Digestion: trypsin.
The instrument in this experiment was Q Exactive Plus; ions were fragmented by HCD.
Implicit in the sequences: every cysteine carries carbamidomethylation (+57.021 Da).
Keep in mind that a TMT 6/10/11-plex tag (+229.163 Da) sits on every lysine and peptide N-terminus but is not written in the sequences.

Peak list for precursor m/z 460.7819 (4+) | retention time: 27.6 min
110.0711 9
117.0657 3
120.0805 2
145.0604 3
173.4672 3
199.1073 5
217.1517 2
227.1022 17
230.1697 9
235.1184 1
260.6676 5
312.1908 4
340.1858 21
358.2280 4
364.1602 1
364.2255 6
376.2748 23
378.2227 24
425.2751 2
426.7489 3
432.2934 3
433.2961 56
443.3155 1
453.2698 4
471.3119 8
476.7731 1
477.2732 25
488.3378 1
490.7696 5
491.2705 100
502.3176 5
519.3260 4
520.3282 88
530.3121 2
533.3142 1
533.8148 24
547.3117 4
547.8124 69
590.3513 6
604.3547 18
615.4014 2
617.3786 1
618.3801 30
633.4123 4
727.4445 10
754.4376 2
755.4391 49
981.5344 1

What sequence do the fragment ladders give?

Precursor: m/z 460.7819; charge: 4+; neutral mass: 1839.098 Da.

y ions, from the C-terminus, starting at water plus a proton (19.018):
y1 376.2748: +357.2570 = K(+229.16)
y2 433.2961: +57.0213 = G
y3 520.3282: +87.0321 = S
y4 633.4123: +113.0841 = L/I
From the last y ion to the whole peptide (MH+): 1206.69 = an unassigned stretch

With a proton (1.007) as the starting point, the b ladder from the N-terminus reads:
b1 358.2280: +357.2207 = Q with the terminal +229.16
b2 471.3119: +113.0839 = L/I
b3 618.3801: +147.0682 = F
b4 755.4391: +137.0590 = H
b6 981.5344: +226.0953 = a gap that may be E + P (this step gives no order)

From b 981.5344, y 633.4123 and the neutral mass: 226.17 = possibly L/I + L/I

Result: QLFH(226.0953 Da)(226.17 Da)LSGK, incomplete where a mass is shown. Mass does not tell L from I, so L stands for either.

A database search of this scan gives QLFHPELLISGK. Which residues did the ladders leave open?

Gap 226.0953 -> PE (226.095)
Gap 226.17 -> LL (226.168)
Whole peptide: calculated 1839.102 Da, measured 1839.098.

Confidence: almost certain, 99%
Marked peaks: 110.0711 = immonium H, 117.0657 = internal SG-28, 120.0805 = immonium F, 145.0604 = internal SG, 199.1073 = internal PE-28, 217.1517 = y2^2, 227.1022 = internal PE, 230.1697 = cleaved tag, 235.1184 = internal HP, 260.6676 = y3^2, 340.1858 = internal PEL, 358.2280 = b1, 364.1602 = internal HPE, 376.2748 = y1, 378.2227 = b4^2, 426.7489 = b5^2, 433.2961 = y2, 443.3155 = a2, 453.2698 = internal PELL, 471.3119 = b2, 491.2705 = b6^2, 502.3176 = y3-18, 520.3282 = y3, 547.8124 = b7^2, 604.3547 = b8^2, 615.4014 = y4-18, 618.3801 = b3, 633.4123 = y4, 727.4445 = a4, 755.4391 = b4, 981.5344 = b6